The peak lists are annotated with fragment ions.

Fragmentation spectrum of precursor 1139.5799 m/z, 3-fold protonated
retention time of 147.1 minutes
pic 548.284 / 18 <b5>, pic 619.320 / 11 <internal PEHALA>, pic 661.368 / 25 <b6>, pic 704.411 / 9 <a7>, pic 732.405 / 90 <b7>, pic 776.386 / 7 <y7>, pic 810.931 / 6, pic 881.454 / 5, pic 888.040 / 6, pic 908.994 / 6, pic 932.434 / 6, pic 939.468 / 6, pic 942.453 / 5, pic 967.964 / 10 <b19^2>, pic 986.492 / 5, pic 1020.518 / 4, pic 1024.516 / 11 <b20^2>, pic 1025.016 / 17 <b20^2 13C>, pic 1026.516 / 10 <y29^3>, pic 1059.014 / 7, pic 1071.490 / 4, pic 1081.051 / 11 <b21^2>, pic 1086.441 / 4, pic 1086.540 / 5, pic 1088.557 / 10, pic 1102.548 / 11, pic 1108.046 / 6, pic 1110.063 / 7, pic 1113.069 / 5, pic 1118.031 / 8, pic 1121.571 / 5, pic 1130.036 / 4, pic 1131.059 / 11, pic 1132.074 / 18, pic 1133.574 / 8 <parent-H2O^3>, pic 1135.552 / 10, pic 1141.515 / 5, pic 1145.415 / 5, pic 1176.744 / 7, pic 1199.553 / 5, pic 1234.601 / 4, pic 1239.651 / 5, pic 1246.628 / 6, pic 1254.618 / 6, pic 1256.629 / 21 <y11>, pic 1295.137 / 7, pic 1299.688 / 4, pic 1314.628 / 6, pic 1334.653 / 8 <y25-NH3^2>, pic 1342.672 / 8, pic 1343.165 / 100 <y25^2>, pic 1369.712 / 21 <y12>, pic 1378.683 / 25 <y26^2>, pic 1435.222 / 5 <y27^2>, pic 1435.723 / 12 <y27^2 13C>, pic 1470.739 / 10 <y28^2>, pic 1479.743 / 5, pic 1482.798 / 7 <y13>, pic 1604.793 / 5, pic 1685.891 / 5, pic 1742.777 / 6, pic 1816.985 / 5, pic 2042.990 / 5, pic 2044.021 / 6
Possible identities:
1. LPEHALAPPSGGDEETPVHIIGLFYSVQ[+0.9840]SAQR (prob. 0.45)
2. LPEHALAPPSGGDEETPVHIIGLFYSVQSAQ[+0.9840]R (prob. 0.40)
These differ only in where the modification sits.
Protein match: IGF-II mRNA-binding protein, isoform L (Imp, M9NF14); Location: 489-520

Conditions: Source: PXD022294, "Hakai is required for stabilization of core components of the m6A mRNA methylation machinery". The sample is from Drosophila melanogaster. The sample: strain: S2R+; material: cells; silac mix: Hakai knockdown (heavy) vs lacZ control knockdown (light), forward. Proteins were cut into peptides with trypsin. MS/MS on Q Exactive Plus, fragmentation by HCD.